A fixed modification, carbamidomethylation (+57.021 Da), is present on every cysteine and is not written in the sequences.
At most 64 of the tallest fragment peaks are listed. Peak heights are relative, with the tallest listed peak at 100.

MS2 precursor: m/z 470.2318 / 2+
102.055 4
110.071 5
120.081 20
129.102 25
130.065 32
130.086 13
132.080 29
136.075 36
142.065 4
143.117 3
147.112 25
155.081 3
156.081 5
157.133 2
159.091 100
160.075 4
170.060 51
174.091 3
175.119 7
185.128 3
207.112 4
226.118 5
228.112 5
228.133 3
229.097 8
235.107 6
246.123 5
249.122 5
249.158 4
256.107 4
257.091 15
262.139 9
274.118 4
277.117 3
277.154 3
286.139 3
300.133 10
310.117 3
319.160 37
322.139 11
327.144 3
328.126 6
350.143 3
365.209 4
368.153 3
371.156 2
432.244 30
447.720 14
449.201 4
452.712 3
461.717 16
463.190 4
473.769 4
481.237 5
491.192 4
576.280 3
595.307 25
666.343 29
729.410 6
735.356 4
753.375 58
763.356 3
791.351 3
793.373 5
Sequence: WSAYLGDK
Confidence: 0.99
PTMs: none; Chemical formula: C44H62N10O13; Backbone bonds with an ion: 7 of 7; Precursor neutral mass: 938.449 Da
Fragment annotation:
147.112  y1 +K
262.139  y2 +D
319.160  y3 +G
432.244  y4 +L
595.307  y5 +Y
666.343  y6 +A
753.375  y7 +S
274.118  b2 +WS
129.102  y1-H2O
130.086  y1-NH3
256.107  b2-H2O
327.144  b3-H2O
246.123  a2
461.717  parent-NH3 2+
207.112  internal AY-CO
235.107  internal AY
249.158  internal YL-CO
277.154  internal YL
286.139  internal LGD
322.139  internal SAY
449.201  internal YLGD
136.075  Y immonium
159.091  W immonium

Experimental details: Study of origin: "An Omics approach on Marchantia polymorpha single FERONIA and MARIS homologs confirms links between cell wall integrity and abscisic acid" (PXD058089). This sample is of Marchantia polymorpha origin. Sample conditions: run type: fraction series; material: thallus with rhizoids; pooled conditions: Tak-1, Tak-2, Mpfer-1, Mpmri-1; extract: strong cation exchange fractionation; fraction: SCX fraction 8. Peptides were generated by digestion with trypsin. Fragmentation: HCD; instrument: Q Exactive Plus.